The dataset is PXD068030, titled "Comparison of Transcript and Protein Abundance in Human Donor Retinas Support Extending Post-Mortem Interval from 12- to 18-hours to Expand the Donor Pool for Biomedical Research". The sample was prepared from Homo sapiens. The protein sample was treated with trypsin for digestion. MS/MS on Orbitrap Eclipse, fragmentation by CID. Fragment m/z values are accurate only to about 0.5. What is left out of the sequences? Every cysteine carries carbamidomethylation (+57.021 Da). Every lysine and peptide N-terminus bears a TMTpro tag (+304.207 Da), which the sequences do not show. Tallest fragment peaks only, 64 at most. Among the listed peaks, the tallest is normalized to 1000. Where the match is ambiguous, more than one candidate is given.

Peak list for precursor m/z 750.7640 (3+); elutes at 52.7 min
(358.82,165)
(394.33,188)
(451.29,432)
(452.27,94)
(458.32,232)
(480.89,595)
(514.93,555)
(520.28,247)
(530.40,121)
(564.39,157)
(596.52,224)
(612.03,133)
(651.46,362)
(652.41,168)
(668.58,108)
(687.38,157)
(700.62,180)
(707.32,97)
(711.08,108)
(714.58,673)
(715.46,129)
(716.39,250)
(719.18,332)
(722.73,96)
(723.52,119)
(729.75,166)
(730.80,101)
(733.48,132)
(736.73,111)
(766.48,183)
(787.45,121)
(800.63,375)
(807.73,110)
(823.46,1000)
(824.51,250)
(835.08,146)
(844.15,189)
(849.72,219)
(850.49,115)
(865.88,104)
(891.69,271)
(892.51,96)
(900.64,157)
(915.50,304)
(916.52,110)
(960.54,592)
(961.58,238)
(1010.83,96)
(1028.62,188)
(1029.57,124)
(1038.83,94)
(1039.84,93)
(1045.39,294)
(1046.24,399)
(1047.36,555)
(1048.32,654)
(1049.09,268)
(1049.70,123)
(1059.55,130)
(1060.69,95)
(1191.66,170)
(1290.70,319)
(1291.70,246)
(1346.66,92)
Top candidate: SQPVAQIYVHGDSLK [99%]
Mods: only the fixed ones | Monoisotopic mass: 2249.2665 Da | Error: +1.6 ppm | Backbone bonds with an ion: 12 of 14 | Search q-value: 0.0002 | Protein's organism: Homo sapiens | Order not shown by the fragments: S1-Q2, P3-V4
Annotation:
y1: 451.29
y2: 564.39
y3: 651.46
y4: 766.48
y5: 823.46
y6: 960.54
y6(2+): 480.89
y7: 1059.55
y7(2+): 530.40
y8(2+): 612.03
y9(2+): 668.58
y13(2+): 865.88
b2: 520.28
b4: 716.39
b5: 787.45
b6: 915.50
b7: 1028.62
b7(2+): 514.93
b8: 1191.66
b8(2+): 596.52
b9: 1290.70
b10(2+): 714.58
b12(2+): 800.63
b13(2+): 844.15
b14(2+): 900.64
y10-H2O(2+): 723.52
b13-H2O(2+): 835.08
b14-H2O(2+): 891.69
y1 13C: 452.27
y3 13C: 652.41
y5 13C: 824.51
b6 13C: 916.52
y6 13C: 961.58
b7 13C: 1029.57
y7 13C: 1060.69
b9 13C: 1291.70